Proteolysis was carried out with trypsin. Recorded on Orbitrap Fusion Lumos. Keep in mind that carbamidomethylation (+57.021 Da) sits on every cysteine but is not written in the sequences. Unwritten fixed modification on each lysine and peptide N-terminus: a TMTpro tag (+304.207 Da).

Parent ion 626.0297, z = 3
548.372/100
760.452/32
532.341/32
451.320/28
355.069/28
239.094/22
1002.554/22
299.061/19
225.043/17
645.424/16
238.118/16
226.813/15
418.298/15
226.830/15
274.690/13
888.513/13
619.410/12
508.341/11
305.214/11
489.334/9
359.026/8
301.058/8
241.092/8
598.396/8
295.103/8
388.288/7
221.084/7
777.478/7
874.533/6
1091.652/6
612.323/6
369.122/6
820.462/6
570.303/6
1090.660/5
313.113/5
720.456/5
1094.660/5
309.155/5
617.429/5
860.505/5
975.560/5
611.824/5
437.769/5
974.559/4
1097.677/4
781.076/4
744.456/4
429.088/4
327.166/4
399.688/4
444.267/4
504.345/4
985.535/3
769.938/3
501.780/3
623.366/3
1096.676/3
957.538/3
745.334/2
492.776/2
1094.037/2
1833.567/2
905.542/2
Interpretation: LNIDQNPGTAPK
Probability correct: 0.99
Chemical formula: C70[13C]14H140N18[15N]4O25; Error: -2.0 ppm; Share of listed intensity explained: 52%; Cleavages seen: 11 of 11; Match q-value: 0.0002; Residues whose order the peaks leave open: none
Ion assignments:
| m/z | ion |
|---|---|
| 274.690 | y2++ |
| 305.214 | intact tag |
| 327.166 | internal-PGTA |
| 418.298 | b1 |
| 437.769 | y6++ |
| 451.320 | y1 |
| 504.345 | a2 |
| 532.341 | b2 |
| 548.372 | y2 |
| 617.429 | a3 |
| 619.410 | y3 |
| 645.424 | b3 |
| 720.456 | y4 |
| 760.452 | b4 |
| 777.478 | y5 |
| 874.533 | y6 |
| 888.513 | b5 |
| 974.559 | a6 |
| 975.560 | a6 13C |
| 985.535 | b6-NH3 |
| 1002.554 | b6 |